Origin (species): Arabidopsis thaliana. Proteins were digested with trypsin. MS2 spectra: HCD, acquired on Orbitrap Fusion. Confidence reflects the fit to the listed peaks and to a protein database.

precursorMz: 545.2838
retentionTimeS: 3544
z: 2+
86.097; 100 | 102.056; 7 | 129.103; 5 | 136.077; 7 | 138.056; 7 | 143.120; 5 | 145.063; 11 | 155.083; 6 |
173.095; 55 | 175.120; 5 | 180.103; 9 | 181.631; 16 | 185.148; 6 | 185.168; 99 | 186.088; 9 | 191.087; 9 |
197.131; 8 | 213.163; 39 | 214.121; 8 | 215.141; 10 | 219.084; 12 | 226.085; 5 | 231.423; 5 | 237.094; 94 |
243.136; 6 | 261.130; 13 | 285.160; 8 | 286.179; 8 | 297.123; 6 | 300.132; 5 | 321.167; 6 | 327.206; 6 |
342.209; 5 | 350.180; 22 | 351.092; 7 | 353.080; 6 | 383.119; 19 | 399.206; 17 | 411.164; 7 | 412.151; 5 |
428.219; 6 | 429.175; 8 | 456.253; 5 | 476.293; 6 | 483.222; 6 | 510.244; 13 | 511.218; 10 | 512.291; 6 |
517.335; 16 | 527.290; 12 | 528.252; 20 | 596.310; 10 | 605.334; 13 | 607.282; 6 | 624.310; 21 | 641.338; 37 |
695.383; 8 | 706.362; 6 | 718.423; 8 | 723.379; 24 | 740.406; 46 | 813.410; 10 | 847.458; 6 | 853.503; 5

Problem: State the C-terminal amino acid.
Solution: Alanine (A).

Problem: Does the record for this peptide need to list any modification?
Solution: Yes, the peptide has oxidation on M9.

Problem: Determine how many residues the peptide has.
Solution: 10 residues.

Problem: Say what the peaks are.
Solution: 237.094 [y2 +M[+15.9949]A], 350.180 [y3 +I], 213.163 [b2 +VI], 342.209 [b3 +E], 456.253 [b4 +N], 527.290 [b5 +A], 641.338 [b6 +N], 740.406 [b7 +V], 173.095 [y2-CH4SO], 219.084 [y2-H2O], 286.179 [y3-CH4SO], 624.310 [b6-NH3], 723.379 [b7-NH3], 185.168 [a2], 214.121 [int NV], 215.141 [int IE-CO], 243.136 [int IE], 261.130 [int IM[+15.9949]], 285.160 [int ANV], 327.206 [int NVI], 399.206 [int NANV], 428.219 [int IENA], 86.097 [imm. L/I], 102.056 [imm. E]

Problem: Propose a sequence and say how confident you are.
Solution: {"VIENANVIM[+15.9949]A": 0.99}

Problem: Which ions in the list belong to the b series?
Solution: b2, b3, b4, b5, b6 and b7.

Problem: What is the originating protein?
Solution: Elongation factor 2 (LOS1, Q9ASR1), residues 181 to 190 (shared; other genes: 5).

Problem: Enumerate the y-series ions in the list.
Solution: y2 and y3.